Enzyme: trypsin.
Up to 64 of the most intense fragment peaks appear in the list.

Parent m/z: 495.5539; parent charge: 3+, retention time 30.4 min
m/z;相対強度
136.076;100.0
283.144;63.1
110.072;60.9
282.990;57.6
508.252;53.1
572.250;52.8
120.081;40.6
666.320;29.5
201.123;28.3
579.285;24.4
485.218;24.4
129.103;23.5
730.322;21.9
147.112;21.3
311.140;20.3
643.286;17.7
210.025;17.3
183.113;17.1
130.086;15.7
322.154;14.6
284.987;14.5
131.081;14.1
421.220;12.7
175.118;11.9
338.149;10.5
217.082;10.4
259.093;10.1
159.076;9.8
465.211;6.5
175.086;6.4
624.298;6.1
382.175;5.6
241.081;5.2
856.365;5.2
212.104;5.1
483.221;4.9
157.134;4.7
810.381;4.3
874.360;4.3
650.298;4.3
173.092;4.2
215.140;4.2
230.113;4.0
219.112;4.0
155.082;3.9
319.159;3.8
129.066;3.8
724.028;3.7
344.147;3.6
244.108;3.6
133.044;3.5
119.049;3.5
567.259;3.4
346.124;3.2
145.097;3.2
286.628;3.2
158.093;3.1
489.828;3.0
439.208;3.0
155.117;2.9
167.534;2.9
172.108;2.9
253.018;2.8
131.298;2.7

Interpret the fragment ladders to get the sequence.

The precursor ion at m/z 495.5539 carries charge 3+, so its neutral mass is 1483.640 Da.

y series (read from the C-terminus; start 19.018, water plus a proton):
y1 175.118: +156.100 = R
y2 322.154: +147.036 = M(+15.99)
y3 485.218: +163.064 = Y
y4 572.250: +87.032 = S
y5 643.286: +71.036 = A
y6 730.322: +87.036 = S
y8 874.360: +144.038 = a gap, perhaps G + S
How far from the last y ion to MH+? 610.29 = an unread stretch

The b series is read from the N-terminus and starts from a proton (1.007):
b2 311.140: +310.133 = a gap, perhaps F + Y
b3 382.175: +71.035 = A
b4 483.221: +101.046 = T

The complement of y 874.360 lies 128.07 from b 483.221: Q

Together the steps give <310.133>ATQ<144.038>SASYM(ox)R, with each open stretch written as its mass.

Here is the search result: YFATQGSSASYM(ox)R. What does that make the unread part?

310.133 = YF (calculated 310.132)
144.038 = GS (calculated 144.053)
Total: 1483.640 Da calculated, 1483.640 Da from the precursor.

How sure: 0.99
Interpreted peaks: 136.08 [imm Y]; 283.14 [a2]; 508.25 [y4-CH4SO]; 572.25 [y4]; 120.08 [imm F]; 666.32 [y6-CH4SO]; 579.29 [y5-CH4SO]; 485.22 [y3]; 730.32 [y6]; 311.14 [b2]; 643.29 [y5]; 322.15 [y2]; 131.08 [SA-CO internal]; 421.22 [y3-CH4SO]; 175.12 [y1]; 159.08 [SA internal]; 465.21 [b4-H2O]; 382.18 [b3]; 856.37 [y8-H2O]; 212.10 [TQ-H2O internal]; 483.22 [b4]; 874.36 [y8]; 650.30 [b6-H2O]; 173.09 [AT internal]; 230.11 [TQ internal]; 219.11 [FA internal]; 155.08 [AT-H2O internal]; 145.10 [AT-CO internal]; 286.63 [y4++]; 158.09 [y1-NH3]